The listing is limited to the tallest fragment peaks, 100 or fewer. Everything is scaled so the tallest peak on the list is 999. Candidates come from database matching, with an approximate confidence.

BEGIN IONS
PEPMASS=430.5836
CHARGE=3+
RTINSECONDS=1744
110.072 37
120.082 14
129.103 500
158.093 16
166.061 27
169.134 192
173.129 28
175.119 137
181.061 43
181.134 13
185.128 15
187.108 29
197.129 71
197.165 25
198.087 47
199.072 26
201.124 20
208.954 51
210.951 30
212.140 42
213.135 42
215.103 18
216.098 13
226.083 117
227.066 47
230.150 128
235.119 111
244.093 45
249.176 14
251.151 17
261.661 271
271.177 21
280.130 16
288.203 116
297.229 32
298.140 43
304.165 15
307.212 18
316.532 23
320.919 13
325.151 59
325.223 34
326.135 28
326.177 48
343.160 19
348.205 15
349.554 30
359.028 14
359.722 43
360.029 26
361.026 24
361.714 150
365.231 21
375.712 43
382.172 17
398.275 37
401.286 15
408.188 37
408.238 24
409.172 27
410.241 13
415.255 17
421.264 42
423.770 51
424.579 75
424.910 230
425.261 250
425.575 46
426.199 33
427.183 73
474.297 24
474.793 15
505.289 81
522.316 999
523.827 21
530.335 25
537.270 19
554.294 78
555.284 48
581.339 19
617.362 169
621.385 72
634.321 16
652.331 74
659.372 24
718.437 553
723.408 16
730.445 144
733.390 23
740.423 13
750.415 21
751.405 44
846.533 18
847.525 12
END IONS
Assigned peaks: y1 +R (175.119), y2 +L (288.203), y3 +H (425.261), y3++ (213.135), y4 +P (522.316), y4++ (261.661), y5 +V (621.385), y6 +P (718.437), y6++ (359.722), y7 +K (846.533), y7++ (423.770), y8++ +T (474.297), y8+++ (316.532), y9++ +V (523.827), y9+++ (349.554), y10++ +D (581.339), b2 +QD (244.093), b3 +V (343.160), y1-NH3 (158.093), y2-NH3 (271.177), y3-NH3 (408.238), y4-NH3 (505.289), y7-NH3++ (415.255), b2-H2O (226.083), b2-NH3 (227.066), b3-H2O (325.151), b3-NH3 (326.135), b4-H2O (426.199), b4-NH3 (427.183), b5-H2O (554.294), b6-NH3 (652.331), b6-H2O++ (326.177), b7-H2O (750.415), b7-NH3 (751.405), b7-H2O++ (375.712), a2 (216.098), prec-H2O+++ (424.579), prec-NH3+++ (424.910), internal PV-CO (169.134), internal VT-CO (173.129), internal DV-CO (187.108), internal PV (197.129), internal VT (201.124), internal TK-H2O (212.140), internal DV (215.103), internal TK (230.150), internal PH (235.119), internal HL (251.151), internal KPV (325.223), internal PHL (348.205), immonium H (110.072)
Assignment: QDVTKPVPHLR, 99%
Mods: none | Calculated monoisotopic mass: 1288.7252 Da | Error: +2.9 ppm | Share of listed intensity explained: 70% | Bonds covered: 10 of 10 | Source protein: Cyclin-dependent kinase 2 (CDK2, P24941) | Protein's organism: Homo sapiens | Order not shown by the fragments: none

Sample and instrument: The origin of the sample is Homo sapiens. Precursors were fragmented using HCD.